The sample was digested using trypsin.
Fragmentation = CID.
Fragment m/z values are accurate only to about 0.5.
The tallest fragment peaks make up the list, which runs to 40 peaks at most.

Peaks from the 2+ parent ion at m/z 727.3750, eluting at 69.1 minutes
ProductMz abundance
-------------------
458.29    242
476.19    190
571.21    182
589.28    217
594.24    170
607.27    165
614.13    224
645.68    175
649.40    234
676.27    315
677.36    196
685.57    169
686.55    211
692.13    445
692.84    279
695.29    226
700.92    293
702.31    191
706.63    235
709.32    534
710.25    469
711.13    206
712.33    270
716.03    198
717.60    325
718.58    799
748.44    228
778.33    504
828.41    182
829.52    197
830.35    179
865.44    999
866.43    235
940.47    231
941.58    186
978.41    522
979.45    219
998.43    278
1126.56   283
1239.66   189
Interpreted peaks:
m/z 607.27: y5
m/z 778.33: y7 +GN
m/z 865.44: y8 +S
m/z 978.41: y9 +I
m/z 476.19: b5
m/z 589.28: b6 +I
m/z 676.27: b7 +S
m/z 458.29: b5-18
m/z 571.21: b6-18
m/z 718.58: precursor-18(2+)
m/z 866.43: y8+i
m/z 979.45: y9+i
Possible peptides:
* SFAGLISGNADVFR	0.90
Modified residues: none; Formula: C65H100N18O20; Precursor error: -0.5 ppm; Cleavages seen: 4 of 13; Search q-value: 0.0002; Order not fixed by the main ion series: S1-L5, G8-N9, A10-R14